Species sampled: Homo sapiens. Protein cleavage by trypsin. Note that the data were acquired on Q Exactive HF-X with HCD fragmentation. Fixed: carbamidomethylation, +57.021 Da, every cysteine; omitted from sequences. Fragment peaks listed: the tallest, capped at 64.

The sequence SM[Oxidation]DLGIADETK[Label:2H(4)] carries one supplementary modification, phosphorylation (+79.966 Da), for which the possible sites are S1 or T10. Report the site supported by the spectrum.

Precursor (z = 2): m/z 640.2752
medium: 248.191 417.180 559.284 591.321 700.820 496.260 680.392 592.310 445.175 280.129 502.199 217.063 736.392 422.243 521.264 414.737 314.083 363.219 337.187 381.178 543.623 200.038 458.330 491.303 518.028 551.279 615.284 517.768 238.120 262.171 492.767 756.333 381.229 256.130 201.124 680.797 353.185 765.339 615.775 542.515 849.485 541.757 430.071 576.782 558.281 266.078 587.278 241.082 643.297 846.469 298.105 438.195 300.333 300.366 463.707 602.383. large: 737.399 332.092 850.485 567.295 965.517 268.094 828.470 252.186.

S1 bears the modification, and the peptide is S[Phospho]M[Oxidation]DLGIADETK[Label:2H(4)]. S1 accounts for y5+ at 567.295, y7+ at 737.399 and y8+ at 850.485, which T10 cannot do.

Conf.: almost certain
Annotation:
252.186,y2+
381.229,y3+
496.260,y4+
567.295,y5+
737.399,y7+
850.485,y8+
965.517,y9+
430.071,b3+
363.219,y3-H2O+
217.063,b2-H3PO4+
332.092,b3-H3PO4+
445.175,b4-H3PO4+
502.199,b5-H3PO4+
615.284,b6-H3PO4+